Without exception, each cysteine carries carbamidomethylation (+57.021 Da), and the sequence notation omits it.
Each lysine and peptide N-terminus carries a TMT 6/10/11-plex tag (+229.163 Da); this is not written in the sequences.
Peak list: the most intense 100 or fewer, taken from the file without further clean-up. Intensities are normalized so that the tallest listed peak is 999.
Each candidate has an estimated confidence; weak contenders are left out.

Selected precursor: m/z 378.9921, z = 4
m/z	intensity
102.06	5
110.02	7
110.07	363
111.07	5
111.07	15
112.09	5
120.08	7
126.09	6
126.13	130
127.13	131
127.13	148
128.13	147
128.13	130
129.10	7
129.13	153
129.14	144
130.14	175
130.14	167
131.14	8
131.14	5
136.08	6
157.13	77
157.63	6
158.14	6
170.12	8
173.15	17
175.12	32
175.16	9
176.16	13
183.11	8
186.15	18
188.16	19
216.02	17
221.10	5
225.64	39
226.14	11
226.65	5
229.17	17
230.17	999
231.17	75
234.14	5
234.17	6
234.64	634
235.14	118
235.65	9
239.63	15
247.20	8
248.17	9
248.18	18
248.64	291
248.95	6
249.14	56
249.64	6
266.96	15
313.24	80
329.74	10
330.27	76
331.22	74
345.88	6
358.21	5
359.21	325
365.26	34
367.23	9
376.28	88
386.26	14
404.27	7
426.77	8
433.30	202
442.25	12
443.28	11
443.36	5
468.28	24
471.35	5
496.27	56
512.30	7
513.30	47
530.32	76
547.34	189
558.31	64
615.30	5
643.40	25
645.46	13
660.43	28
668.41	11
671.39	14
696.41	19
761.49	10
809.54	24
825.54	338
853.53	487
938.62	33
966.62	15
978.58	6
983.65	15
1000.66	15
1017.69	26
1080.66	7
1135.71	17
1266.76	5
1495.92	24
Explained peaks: 102.06 E immonium | 110.07 H immonium | 111.07 H immonium 13C | 126.13 tag reporter | 127.13 tag reporter | 127.13 tag reporter | 128.13 tag reporter | 128.13 tag reporter | 129.13 tag reporter | 129.14 tag reporter | 130.14 tag reporter | 130.14 tag reporter | 131.14 tag reporter | 131.14 tag reporter | 230.17 cleaved tag | 231.17 cleaved tag 13C | 239.63 b2-H2O++ | 248.64 b2++ | 249.14 b2++ 13C | 249.64 b2++ 13C2 | 331.22 a1 | 359.21 b1 | 376.28 y1 | 433.30 y2 | 443.36 internal-KL-CO | 468.28 a2 | 471.35 internal-KL | 496.27 b2 | 530.32 y3-NH3 | 547.34 y3 | 643.40 y4-NH3 | 660.43 y4 | 825.54 a3 | 853.53 b3 | 938.62 a4 | 966.62 b4 | 1000.66 y5-NH3 | 1017.69 y5 | 1080.66 b5
Plausible peptides:
1) EHKLNGK (99%)
Theoretical neutral mass: 1511.9392 Da
Precursor mass error: +0.0 ppm
Explained intensity: 75%
Backbone bonds with an ion: 6 of 6
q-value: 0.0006
Source protein: Heterogeneous nuclear ribonucleoprotein D0 (HNRNPD, Q14103)
Protein's organism: Homo sapiens
Measured neutral mass: 1511.939 Da

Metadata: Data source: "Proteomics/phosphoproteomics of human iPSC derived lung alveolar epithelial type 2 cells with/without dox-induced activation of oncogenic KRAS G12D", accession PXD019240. Source organism: Homo sapiens. Recorded for this sample: strain: iPSC line with NKX2-1 GFP and SFTPC tdTomato reporters; material: iPSC-derived alveolar epithelial type 2 cells; genotype: doxycycline-inducible KRAS G12D in AAVS1; extract: whole proteome; tmt mix: doxycycline vs vehicle. Digestion enzyme: trypsin. The instrument used was Q Exactive HF-X. Charge deconvolution was applied to those fragments whose charge was readable.